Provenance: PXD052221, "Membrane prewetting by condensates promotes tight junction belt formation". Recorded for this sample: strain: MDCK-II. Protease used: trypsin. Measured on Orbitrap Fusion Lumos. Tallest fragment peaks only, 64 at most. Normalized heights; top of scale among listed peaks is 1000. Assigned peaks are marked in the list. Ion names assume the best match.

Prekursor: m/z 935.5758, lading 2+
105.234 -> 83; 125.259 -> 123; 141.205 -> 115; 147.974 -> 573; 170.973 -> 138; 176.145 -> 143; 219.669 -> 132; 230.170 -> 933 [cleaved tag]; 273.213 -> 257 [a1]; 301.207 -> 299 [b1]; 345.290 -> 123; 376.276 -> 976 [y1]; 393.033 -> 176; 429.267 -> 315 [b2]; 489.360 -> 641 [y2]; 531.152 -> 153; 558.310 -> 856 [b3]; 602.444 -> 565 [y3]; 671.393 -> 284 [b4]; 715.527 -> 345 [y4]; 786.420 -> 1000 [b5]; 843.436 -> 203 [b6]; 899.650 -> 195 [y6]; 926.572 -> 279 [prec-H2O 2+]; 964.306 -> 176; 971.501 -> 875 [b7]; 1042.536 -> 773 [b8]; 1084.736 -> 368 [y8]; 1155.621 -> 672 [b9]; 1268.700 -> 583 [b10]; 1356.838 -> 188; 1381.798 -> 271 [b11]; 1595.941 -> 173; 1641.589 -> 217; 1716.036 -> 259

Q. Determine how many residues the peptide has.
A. Residue count: 13.

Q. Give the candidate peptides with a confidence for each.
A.
  (+229.16)-AQEIDGQALLLLK(+229.16): 0.99

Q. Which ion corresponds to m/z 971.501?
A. Peak at m/z 971.501, assigned b7: the first 7 residues (AQEIDGQ), charge 1+.

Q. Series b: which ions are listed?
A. b1, b2, b3, b4, b5, b6, b7, b8, b9, b10 and b11.